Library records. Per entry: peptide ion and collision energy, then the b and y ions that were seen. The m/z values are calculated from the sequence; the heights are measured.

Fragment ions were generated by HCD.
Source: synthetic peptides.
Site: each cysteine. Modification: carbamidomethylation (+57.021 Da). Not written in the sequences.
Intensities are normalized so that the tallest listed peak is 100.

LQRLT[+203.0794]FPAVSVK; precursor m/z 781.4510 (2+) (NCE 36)
147.113/100 <y1>
242.150/5 <b2>
246.181/44 <y2>
333.213/67 <y3>
398.251/16 <b3>
432.282/16 <y4>
600.372/33 <y6>
747.440/4 <y7>
962.531/11 <b6>
1130.620/15 <b8>
1229.689/21 <b9>
1316.721/31 <b10>
1415.789/5 <b11>

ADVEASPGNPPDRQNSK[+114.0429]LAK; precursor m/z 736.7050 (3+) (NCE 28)
147.113/1 <y1>
187.071/5 <b2>
218.150/1 <y2>
286.140/11 <b3>
415.182/11 <b4>
486.219/7 <b5>
573.251/5 <b6>
684.373/22 <y11++>
727.326/4 <b8>
741.395/2 <y12++>
769.905/5 <y13++>
818.432/100 <y14++>
861.948/74 <y15++>
897.466/78 <y16++>
961.988/51 <y17++>
1011.522/7 <y18++>
1058.607/1 <y8>
1367.739/3 <y11>

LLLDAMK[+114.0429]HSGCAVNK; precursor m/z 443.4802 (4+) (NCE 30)
147.113/14 <y1>
227.175/35 <b2>
261.156/35 <y2>
360.224/6 <y3>
431.261/7 <y4>
436.706/7 <y8++>
439.545/3 <y11+++>
515.582/8 <y13+++>
557.775/26 <y9++>
591.292/5 <y5>
623.295/21 <y10++>
648.313/9 <y6>
658.814/49 <y11++>
716.327/100 <y12++>
735.345/21 <y7>
772.869/20 <y13++>
872.404/22 <y8>
1114.542/4 <y9>

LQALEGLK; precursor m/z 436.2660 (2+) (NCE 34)
147.113/24 <y1>
242.150/24 <b2>
260.197/9 <y2>
313.187/6 <b3>
317.218/39 <y3>
446.261/27 <y4>
559.345/20 <y5>
630.382/100 <y6>
758.441/26 <y7>

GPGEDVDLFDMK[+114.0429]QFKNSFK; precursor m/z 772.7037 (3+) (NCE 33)
147.113/53 <y1>
155.081/100 <b2>
212.103/65 <b3>
294.181/31 <y2>
341.146/40 <b4>
381.213/35 <y3>
456.173/24 <b5>
495.256/65 <y4>
555.241/10 <b6>
570.812/13 <y8++>
623.351/65 <y5>
636.332/36 <y9++>
670.268/13 <b7>
693.845/22 <y10++>
767.380/50 <y11++>
770.420/59 <y6>
823.922/32 <y12++>
881.435/68 <y13++>
898.478/52 <y7>
930.969/25 <y14++>
988.483/43 <y15++>
1045.447/8 <b10>
1081.515/44 <y17++>
1140.616/37 <y8>
1271.656/29 <y9>
1386.683/45 <y10>
1533.752/24 <y11>

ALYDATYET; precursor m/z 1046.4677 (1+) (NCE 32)
120.066/2 <y1>
185.128/94 <b2>
249.108/19 <y2>
348.192/52 <b3>
412.171/9 <y3>
463.219/100 <b4>
534.256/32 <b5>
635.304/40 <b6>
798.367/5 <b7>
927.409/3 <b8>

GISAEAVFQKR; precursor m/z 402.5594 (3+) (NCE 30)
171.113/30 <b2>
175.119/30 <y1>
258.145/3 <b3>
289.674/11 <y4++>
303.214/13 <y2>
339.208/18 <y5++>
374.727/28 <y6++>
431.272/25 <y3>
439.248/31 <y7++>
458.225/5 <b5>
474.767/27 <y8++>
518.283/62 <y9++>
578.341/100 <y4>
677.409/57 <y5>
748.446/61 <y6>
877.489/39 <y7>
948.526/2 <y8>

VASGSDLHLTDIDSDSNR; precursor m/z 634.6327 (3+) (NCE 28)
171.113/29 <b2>
175.119/2 <y1>
258.145/3 <b3>
376.194/9 <y3>
491.221/2 <y4>
578.253/14 <y5>
636.794/10 <y11++>
693.280/12 <y6>
750.850/2 <y13++>
794.366/5 <y14++>
806.364/8 <y7>
807.368/2 <b16++>
822.877/12 <y15++>
866.393/100 <y16++>
901.911/42 <y17++>
921.391/7 <y8>
1022.439/20 <y9>
1135.523/13 <y10>
1272.582/5 <y11>